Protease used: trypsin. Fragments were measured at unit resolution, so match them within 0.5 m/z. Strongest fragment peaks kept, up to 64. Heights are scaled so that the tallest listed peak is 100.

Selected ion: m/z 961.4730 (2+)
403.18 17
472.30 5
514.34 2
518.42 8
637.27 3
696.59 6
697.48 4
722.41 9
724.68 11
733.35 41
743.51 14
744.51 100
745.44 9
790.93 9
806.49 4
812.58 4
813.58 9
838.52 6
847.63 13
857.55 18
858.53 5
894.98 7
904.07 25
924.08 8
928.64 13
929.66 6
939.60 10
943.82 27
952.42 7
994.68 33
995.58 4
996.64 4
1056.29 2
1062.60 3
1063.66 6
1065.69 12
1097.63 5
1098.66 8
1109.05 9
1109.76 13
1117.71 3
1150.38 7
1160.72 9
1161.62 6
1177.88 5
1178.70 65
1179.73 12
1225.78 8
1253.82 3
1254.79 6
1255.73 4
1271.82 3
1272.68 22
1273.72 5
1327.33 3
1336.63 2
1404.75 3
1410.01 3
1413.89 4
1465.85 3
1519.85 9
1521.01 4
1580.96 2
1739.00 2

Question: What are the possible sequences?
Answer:
1. DILDGK[+8.0142]YDHIPEDAFR[+10.0083] (confidence 0.99)

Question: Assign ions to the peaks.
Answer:
y3: 403.18
b5: 514.34
y4: 518.42
y12-H2O++: 724.68
y12++: 733.35
y6: 744.51
y6 13C: 745.44
y13++: 790.93
b7: 813.58
y14-H2O++: 838.52
y14++: 847.63
y7: 857.55
y7 13C: 858.53
y15++: 904.07
b8: 928.64
b8 13C: 929.66
y8: 994.68
y8 13C: 995.58
b9: 1065.69
y9: 1109.76
b10-H2O: 1160.72
b10: 1178.70
b10 13C: 1179.73
y10-H2O: 1254.79
y10: 1272.68
y10 13C: 1273.72
b12: 1404.75
y12: 1465.85
b13: 1519.85
b13 13C: 1521.01
y13: 1580.96

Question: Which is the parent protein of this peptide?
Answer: ATP synthase subunit beta (atpD, A6QIU7), residues 436 to 451.

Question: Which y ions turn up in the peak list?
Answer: y3, y4, y6, y7, y8, y9, y10, y12, y13, y14 and y15.

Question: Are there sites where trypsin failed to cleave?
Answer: Zero.